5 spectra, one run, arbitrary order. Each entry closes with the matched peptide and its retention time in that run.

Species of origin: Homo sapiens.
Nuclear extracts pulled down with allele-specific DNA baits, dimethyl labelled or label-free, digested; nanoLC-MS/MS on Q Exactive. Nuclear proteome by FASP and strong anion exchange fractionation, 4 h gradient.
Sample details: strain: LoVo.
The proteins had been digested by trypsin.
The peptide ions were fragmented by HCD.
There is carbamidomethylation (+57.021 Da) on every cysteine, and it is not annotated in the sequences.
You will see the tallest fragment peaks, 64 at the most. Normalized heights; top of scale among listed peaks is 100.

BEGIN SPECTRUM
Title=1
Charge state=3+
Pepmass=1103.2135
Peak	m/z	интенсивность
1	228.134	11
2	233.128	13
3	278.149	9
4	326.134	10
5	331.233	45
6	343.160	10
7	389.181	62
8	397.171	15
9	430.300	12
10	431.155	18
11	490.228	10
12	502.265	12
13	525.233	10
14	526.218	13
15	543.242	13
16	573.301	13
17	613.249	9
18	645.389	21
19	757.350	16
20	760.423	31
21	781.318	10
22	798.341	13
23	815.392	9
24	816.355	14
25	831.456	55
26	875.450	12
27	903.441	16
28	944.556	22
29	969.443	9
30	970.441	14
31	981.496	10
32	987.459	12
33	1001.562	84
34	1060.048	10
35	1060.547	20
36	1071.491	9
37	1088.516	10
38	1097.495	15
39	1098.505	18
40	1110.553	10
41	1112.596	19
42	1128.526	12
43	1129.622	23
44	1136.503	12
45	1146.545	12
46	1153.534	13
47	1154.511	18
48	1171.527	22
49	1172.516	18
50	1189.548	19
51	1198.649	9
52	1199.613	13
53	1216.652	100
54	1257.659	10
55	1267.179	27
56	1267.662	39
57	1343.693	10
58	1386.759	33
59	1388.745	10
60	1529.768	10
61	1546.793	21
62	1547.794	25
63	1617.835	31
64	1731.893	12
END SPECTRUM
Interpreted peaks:
ion	m/z
y12	1216.652
y10	1001.562
PYQ internal	389.181
y8	831.456
y3	331.233
y14	1386.759
y7	760.423
y16	1617.835
y15 M+1	1547.794
y11	1129.622
b10-H2O	1171.527
y6	645.389
y15	1546.793
y20^2+ M+1	1060.547
y11-NH3	1112.596
b10	1189.548
b10-NH3	1172.516
b4-NH3	397.171
b7	816.355
b8-NH3	970.441
y12-NH3	1199.613
b5-NH3	526.218
b7-H2O	798.341
b5	543.242
PYQIA internal	573.301
b8	987.459
PYQI internal	502.265
y4	430.300
b2	228.134
b3-NH3	326.134
y15-NH3	1529.768
y20^2+	1060.048
b9	1088.516
b5-H2O	525.233
b3	343.160
TPYQ internal	490.228
y12-H2O	1198.649
b8-H2O	969.443
b6-NH3	613.249
ID: QVDAESWK(+43.01)TTPYQIACGISQGLADNTVIAK
Match probability: 0.99
Not ruled out: none in contention
Retention time: 214.4 min

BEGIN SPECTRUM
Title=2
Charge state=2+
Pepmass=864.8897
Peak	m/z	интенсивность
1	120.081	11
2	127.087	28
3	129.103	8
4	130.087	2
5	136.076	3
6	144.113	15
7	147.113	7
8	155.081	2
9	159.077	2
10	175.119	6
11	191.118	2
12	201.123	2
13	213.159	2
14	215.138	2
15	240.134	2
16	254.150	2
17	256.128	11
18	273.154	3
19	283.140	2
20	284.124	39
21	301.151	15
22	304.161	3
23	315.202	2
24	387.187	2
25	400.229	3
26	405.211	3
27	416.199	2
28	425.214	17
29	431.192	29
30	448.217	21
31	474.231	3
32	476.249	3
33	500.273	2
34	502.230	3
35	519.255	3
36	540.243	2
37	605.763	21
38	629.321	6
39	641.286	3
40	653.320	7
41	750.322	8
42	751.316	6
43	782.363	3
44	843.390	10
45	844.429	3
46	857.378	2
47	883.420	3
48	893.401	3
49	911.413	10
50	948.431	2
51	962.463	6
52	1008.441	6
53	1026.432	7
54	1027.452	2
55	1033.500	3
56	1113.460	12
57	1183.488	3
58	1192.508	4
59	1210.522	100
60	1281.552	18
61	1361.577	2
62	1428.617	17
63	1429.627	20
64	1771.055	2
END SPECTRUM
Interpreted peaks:
ion	m/z
y10	1210.522
b2-NH3	284.124
b3-NH3	431.192
b3	448.217
y10^2+	605.763
y12 M+1	1429.627
y11	1281.552
y12	1428.617
y3	425.214
b2	301.151
a1	144.113
y9	1113.460
imm(F)	120.081
APS internal	256.128
y7	911.413
y8	1026.432
y5	653.320
y1	175.119
y8-H2O	1008.441
y10-H2O	1192.508
b4	519.255
b4-NH3	502.230
y7-H2O	893.401
y11^2+	641.286
y6	782.363
imm(Y)	136.076
a2	273.154
y4	540.243
b2-H2O	283.140
ID: (+43.01)-KEFAPSDEELDSYR
Match probability: 0.99
Not ruled out: none in contention
Retention time: 63.1 min

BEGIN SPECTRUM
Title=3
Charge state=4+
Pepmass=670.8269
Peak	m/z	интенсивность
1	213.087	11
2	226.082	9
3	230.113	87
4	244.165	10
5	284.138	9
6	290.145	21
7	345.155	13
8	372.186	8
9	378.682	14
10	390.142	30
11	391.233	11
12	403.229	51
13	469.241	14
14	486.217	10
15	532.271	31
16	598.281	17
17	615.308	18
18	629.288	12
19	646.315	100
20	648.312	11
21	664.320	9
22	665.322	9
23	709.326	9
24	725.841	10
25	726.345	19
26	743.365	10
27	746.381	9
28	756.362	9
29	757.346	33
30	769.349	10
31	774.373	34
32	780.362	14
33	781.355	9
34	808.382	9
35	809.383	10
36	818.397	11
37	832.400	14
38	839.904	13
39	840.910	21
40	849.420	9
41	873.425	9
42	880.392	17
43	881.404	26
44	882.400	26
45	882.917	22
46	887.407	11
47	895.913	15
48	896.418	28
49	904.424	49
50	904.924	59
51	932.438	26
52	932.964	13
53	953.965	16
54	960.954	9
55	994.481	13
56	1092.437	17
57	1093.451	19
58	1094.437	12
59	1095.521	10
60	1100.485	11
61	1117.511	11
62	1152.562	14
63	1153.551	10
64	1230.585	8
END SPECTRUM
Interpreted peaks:
ion	m/z
y5	646.315
b15^2+ M+1	904.924
y3	403.229
b15^2+	904.424
y6	774.373
y6-NH3	757.346
y4	532.271
y15-H2O^2+	896.418
y2	290.145
y14^2+	840.910
b6-NH3	726.345
b5	615.308
b5-NH3	598.281
b16^2+	953.965
b15-NH3^2+	895.913
b4-NH3	469.241
y14-NH3^2+	832.400
y6-H2O^2+	378.682
b14^2+	839.904
y5-NH3	629.288
y9	1117.511
b11-H2O^2+	648.312
y9-NH3	1100.485
b12^2+	725.841
b6	743.365
y19-NH3^2+	1153.551
y6-H2O	756.362
y16-NH3^2+	960.954
b6^2+	372.186
y10	1230.585
ID: (+43.01)-KGEKEQQEAIEHIDEVQNEIDR
Match probability: 0.99
Not ruled out: none in contention
Retention time: 83.0 min

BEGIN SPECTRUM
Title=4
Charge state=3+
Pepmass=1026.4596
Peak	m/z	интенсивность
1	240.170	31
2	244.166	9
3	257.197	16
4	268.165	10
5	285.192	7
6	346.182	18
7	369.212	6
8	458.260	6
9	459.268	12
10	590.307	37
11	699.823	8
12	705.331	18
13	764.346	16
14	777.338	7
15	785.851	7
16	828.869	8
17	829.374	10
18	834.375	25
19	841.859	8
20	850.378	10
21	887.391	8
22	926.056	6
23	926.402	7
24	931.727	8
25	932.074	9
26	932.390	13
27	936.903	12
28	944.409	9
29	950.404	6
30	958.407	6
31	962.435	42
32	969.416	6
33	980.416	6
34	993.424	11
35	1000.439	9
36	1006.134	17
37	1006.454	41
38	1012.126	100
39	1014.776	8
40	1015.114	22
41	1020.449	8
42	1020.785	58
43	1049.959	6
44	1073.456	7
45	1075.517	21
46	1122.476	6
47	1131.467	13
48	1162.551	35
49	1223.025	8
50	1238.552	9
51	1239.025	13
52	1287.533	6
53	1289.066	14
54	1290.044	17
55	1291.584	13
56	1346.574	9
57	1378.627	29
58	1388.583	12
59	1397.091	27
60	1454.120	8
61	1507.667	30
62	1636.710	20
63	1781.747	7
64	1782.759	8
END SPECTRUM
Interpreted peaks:
ion	m/z
precursor-NH3^3+	1020.785
y8	962.435
y5	590.307
y10	1162.551
y13	1507.667
y12	1378.627
y24^2+	1397.091
y7	834.375
y9	1075.517
y14	1636.710
y3	346.182
y6	705.331
a2	257.197
y22^2+	1289.066
y11	1291.584
y4	459.268
y24-NH3^2+	1388.583
b17-NH3^2+	993.424
b2-NH3	268.165
b14^2+	850.378
y16^2+	944.409
y23^2+	1346.574
precursor-H2O^3+	1020.449
y24^3+	931.727
y15^2+	887.391
b14-NH3^2+	841.859
b13-NH3^2+	777.338
y18^2+	1073.456
b2	285.192
b13^2+	785.851
b16^2+	958.407
b18-NH3^2+	1049.959
b3-NH3	369.212
ID: (+43.01)-KLTDTSKDEENHEESESLQEDMLGNR
Match probability: 0.99
Not ruled out: none in contention
Retention time: 51.6 min

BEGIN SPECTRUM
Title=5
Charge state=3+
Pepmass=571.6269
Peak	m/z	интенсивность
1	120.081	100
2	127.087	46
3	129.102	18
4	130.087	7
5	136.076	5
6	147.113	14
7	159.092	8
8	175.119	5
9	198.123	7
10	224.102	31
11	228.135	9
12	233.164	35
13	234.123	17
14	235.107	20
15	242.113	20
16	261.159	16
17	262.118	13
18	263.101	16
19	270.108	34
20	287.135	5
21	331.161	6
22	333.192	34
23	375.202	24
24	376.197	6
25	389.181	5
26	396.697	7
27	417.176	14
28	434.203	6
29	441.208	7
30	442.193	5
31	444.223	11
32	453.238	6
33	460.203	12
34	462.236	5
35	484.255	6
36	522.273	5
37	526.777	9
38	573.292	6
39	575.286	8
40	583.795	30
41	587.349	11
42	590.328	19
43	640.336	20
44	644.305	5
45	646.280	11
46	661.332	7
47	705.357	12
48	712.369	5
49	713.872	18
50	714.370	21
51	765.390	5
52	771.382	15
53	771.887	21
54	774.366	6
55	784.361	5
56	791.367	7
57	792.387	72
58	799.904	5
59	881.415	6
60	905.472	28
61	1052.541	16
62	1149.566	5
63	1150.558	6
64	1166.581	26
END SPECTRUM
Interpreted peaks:
ion	m/z
imm(F)	120.081
y6	792.387
FI-CO internal	233.164
b2-NH3	270.108
y2	333.192
y9^2+	583.795
y7	905.472
y9	1166.581
FIN internal	375.202
y11^2+ M+1	714.370
y12^2+ M+1	771.887
y10^2+	640.336
DF-CO internal	235.107
y4	590.328
y11^2+	713.872
y1-H2O	129.102
NF-CO internal	234.123
FI internal	261.159
DF internal	263.101
y8	1052.541
y12^2+	771.382
b3-NH3	417.176
y1	147.113
NF internal	262.118
y5	705.357
SDKE internal	460.203
y3-H2O	444.223
IN internal	228.135
y8^2+	526.777
imm(W)	159.092
y9-NH3^2+	575.286
y1-NH3	130.087
b6-NH3	791.367
b5	661.332
y6^2+	396.697
b3	434.203
SDK internal	331.161
y7^2+	453.238
y3	462.236
b5-NH3	644.305
FINF internal	522.273
y9-NH3	1149.566
b2	287.135
ID: (+43.01)-KDFINFISDKEWK
Match probability: 0.99
Not ruled out: none in contention
Retention time: 129.9 min